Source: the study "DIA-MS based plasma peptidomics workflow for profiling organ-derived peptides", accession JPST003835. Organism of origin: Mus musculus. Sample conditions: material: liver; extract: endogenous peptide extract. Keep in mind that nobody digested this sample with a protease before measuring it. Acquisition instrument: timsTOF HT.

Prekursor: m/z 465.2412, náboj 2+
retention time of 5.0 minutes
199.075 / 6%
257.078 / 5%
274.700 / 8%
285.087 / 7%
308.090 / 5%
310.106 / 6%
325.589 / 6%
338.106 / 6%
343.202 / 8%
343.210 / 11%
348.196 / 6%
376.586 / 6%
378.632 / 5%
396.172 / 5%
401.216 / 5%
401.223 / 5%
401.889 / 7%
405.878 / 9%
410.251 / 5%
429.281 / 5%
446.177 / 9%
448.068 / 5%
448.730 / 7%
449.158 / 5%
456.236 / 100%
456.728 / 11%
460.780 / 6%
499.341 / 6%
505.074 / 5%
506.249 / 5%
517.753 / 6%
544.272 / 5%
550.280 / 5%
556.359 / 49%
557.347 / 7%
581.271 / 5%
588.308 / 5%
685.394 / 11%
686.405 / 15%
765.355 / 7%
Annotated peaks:
  499.341 y4
  556.359 y5 +G
  685.394 y6 +E
  343.202 y6++
  765.355 b7-H2O
  456.236 parent-H2O++
  456.728 parent-NH3++
  410.251 int GPVR
First choice: EDEGPVRK [high, 90%]
Modified residues: none | Chemical formula: C38H64N12O15 | Precursor error: +6.9 ppm | Protein match: Parathymosin (Ptms, Q9D0J8) | Protein positions: 72-79 | Protein's organism: Mus musculus | Measured neutral mass: 928.468 Da | Order taken from the database: E1-D2, P5-K8